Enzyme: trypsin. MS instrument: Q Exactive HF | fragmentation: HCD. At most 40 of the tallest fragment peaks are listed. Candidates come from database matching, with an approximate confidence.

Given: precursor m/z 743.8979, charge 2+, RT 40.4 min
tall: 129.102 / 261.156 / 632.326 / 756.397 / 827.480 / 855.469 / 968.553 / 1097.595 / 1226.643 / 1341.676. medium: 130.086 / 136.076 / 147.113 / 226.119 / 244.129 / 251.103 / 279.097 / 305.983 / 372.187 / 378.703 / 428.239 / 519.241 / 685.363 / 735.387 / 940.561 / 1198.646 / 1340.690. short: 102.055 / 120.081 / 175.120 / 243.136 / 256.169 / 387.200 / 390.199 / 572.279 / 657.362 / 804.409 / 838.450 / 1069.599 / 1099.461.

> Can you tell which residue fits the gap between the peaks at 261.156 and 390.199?
Gap of 129.043 observed, consistent with residue mass 129.043 for glutamate (E).

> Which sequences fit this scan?
* RTEANLAVLEENK (99%)

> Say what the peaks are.
147.113: y1, 261.156: y2, 390.199: y3, 519.241: y4, 632.326: y5, 387.200: b3, 572.279: b5, 685.363: b6, 756.397: b7, 378.703: b7 2+, 855.469: b8, 428.239: b8 2+, 968.553: b9, 1097.595: b10, 1226.643: b11, 1340.690: b12, 129.102: y1-H2O, 130.086: y1-NH3, 244.129: y2-NH3, 372.187: y3-H2O, 838.450: b8-NH3, 940.561: a9, 1069.599: a10, 1198.646: a11, 735.387: precursor-NH3 2+, 243.136: internal LE, 102.055: imm. E